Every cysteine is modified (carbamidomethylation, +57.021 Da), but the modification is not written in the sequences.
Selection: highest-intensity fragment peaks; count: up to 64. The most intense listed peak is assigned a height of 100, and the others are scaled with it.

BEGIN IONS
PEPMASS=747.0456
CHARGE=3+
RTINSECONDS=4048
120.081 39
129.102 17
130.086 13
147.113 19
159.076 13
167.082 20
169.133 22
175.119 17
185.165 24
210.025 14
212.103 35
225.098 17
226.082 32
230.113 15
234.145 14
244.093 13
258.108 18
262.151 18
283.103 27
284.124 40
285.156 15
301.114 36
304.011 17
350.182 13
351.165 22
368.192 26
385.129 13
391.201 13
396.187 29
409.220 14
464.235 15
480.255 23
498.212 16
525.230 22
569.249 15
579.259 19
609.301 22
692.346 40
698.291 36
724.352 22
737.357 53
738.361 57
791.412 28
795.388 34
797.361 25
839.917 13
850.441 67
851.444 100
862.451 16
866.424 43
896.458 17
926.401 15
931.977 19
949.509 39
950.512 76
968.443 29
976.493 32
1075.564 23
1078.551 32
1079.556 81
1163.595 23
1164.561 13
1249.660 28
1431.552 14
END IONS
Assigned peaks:
147.113 → y1
464.235 → y4
579.259 → y5
692.346 → y6
791.412 → y7
862.451 → y8
976.493 → y9
1075.564 → y10
839.917 → y15^2+
896.458 → y16^2+
931.977 → y17^2+
159.076 → b2
230.113 → b3
968.443 → b9
1164.561 → b11
129.102 → y1-H2O
130.086 → y1-NH3
212.103 → b3-H2O
285.156 → internal-VNA
120.081 → immonium F
Proposed peptide: ASAFALQEQPVVNAVIDDTTK + a sodium ion in place of a proton (+21.982 Da) (site open)
Confidence: highly likely, 90%
Precursor neutral mass: 2238.115 Da

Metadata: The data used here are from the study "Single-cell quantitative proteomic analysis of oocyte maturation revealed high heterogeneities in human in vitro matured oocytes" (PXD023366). Source species: Homo sapiens. Enzyme used for proteolysis: trypsin. Spectra were acquired by HCD fragmentation; the instrument was Q Exactive HF.